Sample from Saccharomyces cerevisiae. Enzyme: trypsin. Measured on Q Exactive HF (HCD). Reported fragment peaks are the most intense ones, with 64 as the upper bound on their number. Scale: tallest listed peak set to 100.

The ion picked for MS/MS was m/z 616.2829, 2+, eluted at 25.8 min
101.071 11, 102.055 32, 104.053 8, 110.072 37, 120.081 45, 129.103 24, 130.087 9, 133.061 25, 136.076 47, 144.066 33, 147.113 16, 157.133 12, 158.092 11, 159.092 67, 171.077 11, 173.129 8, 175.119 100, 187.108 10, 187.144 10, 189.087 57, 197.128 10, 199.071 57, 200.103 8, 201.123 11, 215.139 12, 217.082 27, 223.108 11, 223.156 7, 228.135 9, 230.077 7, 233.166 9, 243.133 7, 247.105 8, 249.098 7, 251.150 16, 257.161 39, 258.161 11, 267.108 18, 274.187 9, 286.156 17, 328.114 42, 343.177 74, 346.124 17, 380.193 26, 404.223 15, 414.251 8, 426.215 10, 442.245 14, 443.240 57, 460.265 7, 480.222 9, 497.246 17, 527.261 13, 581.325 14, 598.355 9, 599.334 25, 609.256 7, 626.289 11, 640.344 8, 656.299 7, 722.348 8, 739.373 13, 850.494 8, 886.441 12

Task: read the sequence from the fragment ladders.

The precursor sits at m/z 616.2829 with charge 2+, so the neutral mass is 1230.551 Da.

y ladder as read from the C-terminus, with water plus a proton (19.018) as the base:
y1 133.061: +114.043 = N
y2 247.105: +114.044 = N
y4 497.246: +250.141 = possibly H + L/I (order not shown)
y5 626.289: +129.043 = E
y6 739.373: +113.084 = L/I
y7 886.441: +147.068 = F
Intact peptide (MH+) less the final y ion: 345.12 = a gap that this step does not resolve

The b-ion series, read from the N-terminus, with a start of 1.007 (one proton):
b2 217.082: +216.075 = possibly D + T, or E + S (order not shown)
b3 346.124: +129.042 = E

What the steps support is {216.075}EFLE{250.141}NN; they leave the rest open. Read L as L or I.

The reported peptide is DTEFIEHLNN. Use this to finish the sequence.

DT weighs 216.075, for the gap of 216.075.
HL weighs 250.143, for the gap of 250.141.
The whole peptide comes to 1230.552 Da, against 1230.551 measured.

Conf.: 99%
Labelled peaks: 199.071 [b2-H2O]; 189.087 [a2]; 120.081 [immonium F]; 328.114 [b3-H2O]; 110.072 [immonium H]; 102.055 [immonium E]; 217.082 [b2]; 380.193 [IEH internal]; 133.061 [y1]; 346.124 [b3]; 497.246 [y4]; 527.261 [FIEH internal]; 739.373 [y6]; 886.441 [y7]; 626.289 [y5]; 480.222 [y4-NH3]; 722.348 [y6-NH3]; 247.105 [y2]; 609.256 [y5-NH3]; 230.077 [y2-NH3]